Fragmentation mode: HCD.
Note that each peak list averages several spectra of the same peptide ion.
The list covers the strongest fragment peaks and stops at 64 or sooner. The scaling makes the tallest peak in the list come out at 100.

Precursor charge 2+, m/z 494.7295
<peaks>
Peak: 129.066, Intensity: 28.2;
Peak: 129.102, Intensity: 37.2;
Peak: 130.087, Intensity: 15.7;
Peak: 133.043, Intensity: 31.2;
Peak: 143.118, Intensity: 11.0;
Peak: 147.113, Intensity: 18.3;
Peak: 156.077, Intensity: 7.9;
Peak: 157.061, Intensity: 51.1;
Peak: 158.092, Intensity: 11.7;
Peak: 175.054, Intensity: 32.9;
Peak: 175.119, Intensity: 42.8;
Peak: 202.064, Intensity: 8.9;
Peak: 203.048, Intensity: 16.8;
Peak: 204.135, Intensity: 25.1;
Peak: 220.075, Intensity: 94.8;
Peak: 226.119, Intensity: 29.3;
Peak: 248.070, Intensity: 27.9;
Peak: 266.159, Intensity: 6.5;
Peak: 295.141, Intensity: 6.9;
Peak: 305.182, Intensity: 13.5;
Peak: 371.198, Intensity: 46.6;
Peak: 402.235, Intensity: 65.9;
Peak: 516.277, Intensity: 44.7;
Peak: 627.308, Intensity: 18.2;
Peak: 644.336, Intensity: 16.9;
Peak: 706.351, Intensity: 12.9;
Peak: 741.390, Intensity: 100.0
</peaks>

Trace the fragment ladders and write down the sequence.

A precursor at m/z 494.7295 with charge 2+ means a neutral mass of 987.444 Da.

y ladder, starting at 19.018 for water plus a proton, read from the C-terminus:
y1 147.113: +128.095 = K
y2 204.135: +57.022 = G
y3 305.182: +101.047 = T
y4 402.235: +97.053 = P
y5 516.277: +114.042 = N
y6 644.336: +128.059 = Q
y7 741.390: +97.054 = P
From the final y ion to the full peptide (MH+): 247.06 = unidentified residues

Combined: <gap 247.06>PQNPTGK. These steps give only the mass of each gap.

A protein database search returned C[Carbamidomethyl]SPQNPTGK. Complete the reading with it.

247.06 = C[Carbamidomethyl]S (calculated 247.063)
Calculated mass 987.444 Da; observed 987.444 Da.

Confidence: 0.99
Explained peaks:
ion	m/z
y7	741.39
a2	220.08
y4	402.24
y7++	371.20
y5	516.28
y1-H2O	129.10
a1	133.04
internal PQ	226.12
b2	248.07
y2	204.14
y1	147.11
y6-NH3	627.31
y6	644.34
y1-NH3	130.09
y3	305.18